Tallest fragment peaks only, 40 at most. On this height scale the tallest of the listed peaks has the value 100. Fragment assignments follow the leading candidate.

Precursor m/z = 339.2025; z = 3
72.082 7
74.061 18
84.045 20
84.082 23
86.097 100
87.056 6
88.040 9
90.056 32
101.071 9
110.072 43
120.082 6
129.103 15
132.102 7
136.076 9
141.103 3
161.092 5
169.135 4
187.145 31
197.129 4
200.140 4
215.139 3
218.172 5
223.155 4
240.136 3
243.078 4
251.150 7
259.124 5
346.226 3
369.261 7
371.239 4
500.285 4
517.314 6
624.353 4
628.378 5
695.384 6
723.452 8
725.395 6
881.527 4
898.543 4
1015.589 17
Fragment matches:
90.056	y1 +A
161.092	y2 +A
215.139	b2 +TI
371.239	b3 +R
500.285	b4 +E
628.378	b5 +K
197.129	b2-H2O
723.452	b6-H2O
74.061	a1
187.145	a2
1015.589	parent
84.045	Imm-E-H2O
84.082	Imm-K-NH3
86.097	Imm-L/I
87.056	Imm-N
Proposed peptides:
1. TIREKINAA (99%)
Modified residues: none; Share of listed intensity explained: 61%; Bond coverage: 6 of 8; Order not shown by the fragments: T1-I2, I6-N7

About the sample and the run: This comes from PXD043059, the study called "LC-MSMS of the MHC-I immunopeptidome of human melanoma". The sample material stems from Homo sapiens. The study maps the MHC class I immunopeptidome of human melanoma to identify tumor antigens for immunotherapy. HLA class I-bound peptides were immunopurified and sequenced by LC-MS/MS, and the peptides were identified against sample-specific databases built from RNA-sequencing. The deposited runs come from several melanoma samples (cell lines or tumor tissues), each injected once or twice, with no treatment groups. Conditions of this sample: extract: MHC class I immunoprecipitated peptides. A protease was not used on the sample before the peptides were measured. Source instrument: orbitrap.